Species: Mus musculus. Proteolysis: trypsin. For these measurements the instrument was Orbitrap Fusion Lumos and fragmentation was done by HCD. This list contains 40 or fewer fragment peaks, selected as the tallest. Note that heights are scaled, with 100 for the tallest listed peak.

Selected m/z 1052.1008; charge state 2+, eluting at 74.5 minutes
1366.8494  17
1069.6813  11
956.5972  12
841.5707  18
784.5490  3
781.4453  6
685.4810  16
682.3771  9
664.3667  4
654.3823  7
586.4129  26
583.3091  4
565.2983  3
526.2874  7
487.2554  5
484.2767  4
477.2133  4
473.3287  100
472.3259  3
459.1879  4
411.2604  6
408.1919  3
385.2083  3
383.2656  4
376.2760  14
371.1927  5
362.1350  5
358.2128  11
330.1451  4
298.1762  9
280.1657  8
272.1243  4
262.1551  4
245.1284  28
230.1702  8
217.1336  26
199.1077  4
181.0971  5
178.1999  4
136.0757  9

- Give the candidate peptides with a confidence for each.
  ESYPFLPTVIDGVVLPK(tmt)
Estimated probability: 0.99

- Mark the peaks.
  136.0757 -> imm(Y), 181.0971 -> internal-PT-H2O, 199.1077 -> internal-PT, 217.1336 -> internal-PF-CO, 230.1702 -> tag ion, 245.1284 -> internal-PF, 272.1243 -> internal-DGV, 280.1657 -> internal-PTV-H2O, 298.1762 -> internal-PTV, 358.2128 -> internal-PFL, 362.1350 -> b3-H2O, 371.1927 -> internal-DGVV, 376.2760 -> y1, 385.2083 -> internal-VIDG, 408.1919 -> internal-YPF, 411.2604 -> internal-LPTV, 459.1879 -> b4-H2O, 473.3287 -> y2, 526.2874 -> internal-PTVID, 583.3091 -> internal-PTVIDG, 586.4129 -> y3, 685.4810 -> y4, 784.5490 -> y5, 841.5707 -> y6, 956.5972 -> y7, 1069.6813 -> y8, 1366.8494 -> y11

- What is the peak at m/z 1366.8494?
  m/z 1366.8494 = y11; the last 11 residues (PTVIDGVVLPK), charge 1+.

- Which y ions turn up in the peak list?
  y1, y2, y3, y4, y5, y6, y7, y8 and y11.

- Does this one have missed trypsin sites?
  No missed cleavages.